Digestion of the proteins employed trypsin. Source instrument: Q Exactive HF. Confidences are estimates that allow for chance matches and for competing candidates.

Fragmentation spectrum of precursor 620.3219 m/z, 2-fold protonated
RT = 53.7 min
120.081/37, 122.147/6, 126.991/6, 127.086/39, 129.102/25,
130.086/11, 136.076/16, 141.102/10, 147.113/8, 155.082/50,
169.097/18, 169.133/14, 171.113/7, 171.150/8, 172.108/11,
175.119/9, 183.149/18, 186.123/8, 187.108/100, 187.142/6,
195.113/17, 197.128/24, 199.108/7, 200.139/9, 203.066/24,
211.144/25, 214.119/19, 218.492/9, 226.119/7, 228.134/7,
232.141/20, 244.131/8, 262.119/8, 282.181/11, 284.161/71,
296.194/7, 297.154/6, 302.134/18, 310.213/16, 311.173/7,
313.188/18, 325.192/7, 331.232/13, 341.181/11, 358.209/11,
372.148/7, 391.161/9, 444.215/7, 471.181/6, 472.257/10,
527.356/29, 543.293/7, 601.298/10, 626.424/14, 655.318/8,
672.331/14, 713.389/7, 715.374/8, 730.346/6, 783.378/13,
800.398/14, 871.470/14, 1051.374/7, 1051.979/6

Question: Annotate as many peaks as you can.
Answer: 187.108: y2 +PA, 284.161: y3 +P, 341.181: y4 +G, 169.097: b2 +AP, 282.181: b3 +L, 543.293: b5 +FN, 672.331: b6 +E, 800.398: b8 +AG, 141.102: a2, 214.119: internal-GVG, 228.134: internal-AGV, 311.173: internal-GVGP, 372.148: internal-NEAG, 391.161: internal-FNE, 472.257: internal-PLFN, 601.298: internal-PLFNE, 120.081: imm. F

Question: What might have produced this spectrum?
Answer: APLFNEAGVGPPA
Est. probability: 0.99

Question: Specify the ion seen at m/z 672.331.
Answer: The peak at m/z 672.331 is the ion b6, which here means the first 6 residues (APLFNE), charge 1+.

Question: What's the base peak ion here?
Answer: The peak at m/z 187.108 is the ion y2, which here means the last 2 residues (PA), charge 1+.